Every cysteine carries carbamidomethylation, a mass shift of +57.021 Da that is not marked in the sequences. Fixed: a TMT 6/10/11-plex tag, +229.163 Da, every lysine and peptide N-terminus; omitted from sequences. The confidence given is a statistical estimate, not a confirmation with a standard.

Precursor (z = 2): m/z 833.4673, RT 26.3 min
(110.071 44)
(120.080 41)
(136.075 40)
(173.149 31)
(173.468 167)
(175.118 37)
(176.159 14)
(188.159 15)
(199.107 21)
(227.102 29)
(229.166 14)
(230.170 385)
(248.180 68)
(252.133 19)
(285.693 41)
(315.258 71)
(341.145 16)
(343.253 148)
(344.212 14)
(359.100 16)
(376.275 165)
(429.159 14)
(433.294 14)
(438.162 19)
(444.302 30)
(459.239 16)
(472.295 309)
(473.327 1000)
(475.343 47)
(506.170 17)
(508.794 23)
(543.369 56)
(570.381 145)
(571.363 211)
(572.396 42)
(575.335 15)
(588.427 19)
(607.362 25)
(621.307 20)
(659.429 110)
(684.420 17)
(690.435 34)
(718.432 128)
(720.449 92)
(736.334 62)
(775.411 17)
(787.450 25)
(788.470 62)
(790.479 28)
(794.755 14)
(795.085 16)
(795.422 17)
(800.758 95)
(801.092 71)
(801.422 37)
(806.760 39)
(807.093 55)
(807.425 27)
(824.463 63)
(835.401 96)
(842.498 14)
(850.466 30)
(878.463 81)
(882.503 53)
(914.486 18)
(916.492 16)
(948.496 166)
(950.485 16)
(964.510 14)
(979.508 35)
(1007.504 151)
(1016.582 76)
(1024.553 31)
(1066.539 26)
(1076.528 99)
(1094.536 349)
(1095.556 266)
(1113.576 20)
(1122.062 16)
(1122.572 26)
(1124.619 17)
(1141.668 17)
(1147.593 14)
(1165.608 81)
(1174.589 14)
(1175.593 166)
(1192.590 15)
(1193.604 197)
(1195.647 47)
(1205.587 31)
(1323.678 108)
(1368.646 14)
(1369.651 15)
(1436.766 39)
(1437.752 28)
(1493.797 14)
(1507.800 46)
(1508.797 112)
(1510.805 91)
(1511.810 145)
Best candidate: IEVFCESVPK - 99%
Modifications: only the fixed ones; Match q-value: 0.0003; Taxon: Chaetomium thermophilum; Precursor neutral mass: 1664.920 Da; Order taken from the database: none
Identified fragments:
120.080	immonium F
230.170	intact tag
315.258	a1
343.253	b1
376.275	y1
444.302	a2
472.295	b2
473.327	y2
543.369	a3
571.363	b3
572.396	y3
659.429	y4
690.435	a4
718.432	b4
788.470	y5
824.463	precursor-H2O 2+
850.466	a5
878.463	b5
948.496	y6
979.508	a6
1007.504	b6
1066.539	a7
1076.528	b7-H2O
1094.536	b7
1165.608	a8
1175.593	b8-H2O
1193.604	b8
1323.678	y9

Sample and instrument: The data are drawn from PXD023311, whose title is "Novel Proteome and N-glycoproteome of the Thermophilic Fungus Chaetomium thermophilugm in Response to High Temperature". Organism(s): Thermochaetoides thermophila. Conditions of this sample: strain: CGMCC 3.17990; material: mycelium; medium: CCM medium; time: 3 days growth; temperature: 30, 50 and 55 °C mixed in one TMT set; fraction: 4. The digesting enzyme was trypsin. Spectra were acquired by HCD fragmentation; the instrument was Q Exactive Plus.